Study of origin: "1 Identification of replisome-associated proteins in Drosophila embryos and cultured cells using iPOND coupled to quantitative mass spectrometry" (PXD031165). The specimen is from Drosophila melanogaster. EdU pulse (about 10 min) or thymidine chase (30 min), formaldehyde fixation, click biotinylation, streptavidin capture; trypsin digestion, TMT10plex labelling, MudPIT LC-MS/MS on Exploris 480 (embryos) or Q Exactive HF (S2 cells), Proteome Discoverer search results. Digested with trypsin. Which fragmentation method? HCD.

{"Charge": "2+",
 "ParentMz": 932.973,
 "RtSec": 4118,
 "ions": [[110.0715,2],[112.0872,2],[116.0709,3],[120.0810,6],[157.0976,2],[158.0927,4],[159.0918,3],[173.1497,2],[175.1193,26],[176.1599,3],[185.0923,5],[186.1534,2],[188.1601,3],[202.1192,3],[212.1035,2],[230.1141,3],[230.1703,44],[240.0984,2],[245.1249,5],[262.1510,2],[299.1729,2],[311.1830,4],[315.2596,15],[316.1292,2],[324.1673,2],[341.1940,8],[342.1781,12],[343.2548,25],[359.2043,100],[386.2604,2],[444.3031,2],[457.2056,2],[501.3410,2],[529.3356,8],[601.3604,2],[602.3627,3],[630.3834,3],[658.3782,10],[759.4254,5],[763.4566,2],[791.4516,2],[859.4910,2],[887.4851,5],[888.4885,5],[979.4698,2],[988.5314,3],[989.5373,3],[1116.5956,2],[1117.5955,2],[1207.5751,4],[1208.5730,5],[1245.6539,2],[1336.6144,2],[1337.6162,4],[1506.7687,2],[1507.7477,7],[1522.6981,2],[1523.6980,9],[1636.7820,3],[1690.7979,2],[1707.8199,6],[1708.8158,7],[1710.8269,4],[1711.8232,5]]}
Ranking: {"[TMT6plex]-LWETQTQQFDPSR": 0.99}
Modified residues: a TMT 6/10/11-plex tag on the N-terminus; Formula: C80[13C]4H126N21[15N]O26; Observed mass: 1863.931 Da
Explained peaks:
m/z 175.1193: y(1)
m/z 262.1510: y(2)
m/z 359.2043: y(3)
m/z 1207.5751: y(10)
m/z 1336.6144: y(11)
m/z 1522.6981: y(12)
m/z 343.2548: b(1)
m/z 529.3356: b(2)
m/z 658.3782: b(3)
m/z 759.4254: b(4)
m/z 887.4851: b(5)
m/z 988.5314: b(6)
m/z 1116.5956: b(7)
m/z 158.0927: y(1)-NH3
m/z 245.1249: y(2)-NH3
m/z 341.1940: y(3)-H2O
m/z 342.1781: y(3)-NH3
m/z 457.2056: y(4)-NH3
m/z 315.2596: a(1)
m/z 501.3410: a(2)
m/z 630.3834: a(3)
m/z 859.4910: a(5)
m/z 157.0976: int(PS-CO)
m/z 185.0923: int(PS)
m/z 202.1192: int(TQ-CO)
m/z 212.1035: int(TQ-H2O)
m/z 230.1141: int(TQ)
m/z 316.1292: int(WE)
m/z 112.0872: R-NH3 immonium
m/z 120.0810: F immonium
m/z 159.0918: W immonium
m/z 230.1703: whole tag
m/z 888.4885: b(5) iso1
m/z 989.5373: b(6) iso1
m/z 1117.5955: b(7) iso1
m/z 1208.5730: y(10) iso1